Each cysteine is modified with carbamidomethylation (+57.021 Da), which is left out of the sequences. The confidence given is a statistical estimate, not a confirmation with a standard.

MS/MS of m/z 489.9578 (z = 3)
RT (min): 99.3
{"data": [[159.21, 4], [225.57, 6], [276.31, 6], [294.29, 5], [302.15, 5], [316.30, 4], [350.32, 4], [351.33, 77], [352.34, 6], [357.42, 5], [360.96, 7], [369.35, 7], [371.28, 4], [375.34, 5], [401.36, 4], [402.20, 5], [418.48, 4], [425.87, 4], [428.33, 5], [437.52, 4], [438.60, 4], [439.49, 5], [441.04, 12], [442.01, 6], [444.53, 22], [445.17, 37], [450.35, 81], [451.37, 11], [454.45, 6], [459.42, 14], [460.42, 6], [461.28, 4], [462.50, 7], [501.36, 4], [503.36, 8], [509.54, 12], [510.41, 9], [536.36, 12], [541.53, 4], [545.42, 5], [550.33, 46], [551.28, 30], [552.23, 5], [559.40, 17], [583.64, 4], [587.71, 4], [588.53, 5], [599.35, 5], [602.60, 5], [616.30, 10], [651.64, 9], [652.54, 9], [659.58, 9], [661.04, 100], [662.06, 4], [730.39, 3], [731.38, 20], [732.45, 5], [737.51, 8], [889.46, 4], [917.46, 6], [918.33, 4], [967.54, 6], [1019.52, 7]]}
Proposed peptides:
#1 K[+4.0251]LEQLDWTVGLR[+6.0201] - 99%
Modified residues: a SILAC label on K1 and a heavy SILAC label on R12 | Calculated mass: 1466.8490 Da | Error: +1.7 ppm | Explained intensity: 47% | Backbone bonds with an ion: 8 of 11 | Taxon: Homo sapiens | Precursor neutral mass: 1466.852 Da
Matched peaks: y4 = 450.35, y3 = 351.33, b9-H2O 2+ = 550.33, b6 = 731.38, b9 2+ = 559.40, b7 2+ = 459.42, b8 2+ = 509.54, y4 isotope = 451.37, b5 = 616.30, y11-H2O 2+ = 659.58, y6 = 737.51, b4 = 503.36, y6 2+ = 369.35, y3 isotope = 352.34, b7 = 917.46, b3 = 375.34, y2 = 294.29, b6 isotope = 732.45, b5-NH3 = 599.35, immonium W = 159.21

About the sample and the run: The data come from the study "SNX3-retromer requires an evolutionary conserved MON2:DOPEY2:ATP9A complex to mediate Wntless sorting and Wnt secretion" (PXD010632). The sample material stems from Homo sapiens. Sample conditions: strain: RPE-1; material: cell lysate; extract: GFP nanotrap immunoprecipitation; silac channels: GFP (light), GFP-SNX3 (medium), GFP-SNX12 (heavy). The protein sample was treated with trypsin for digestion. Instrument used: LTQ Orbitrap Velos. Fragmentation used: CID. Fragment masses are of low resolution, good to about 0.5 m/z.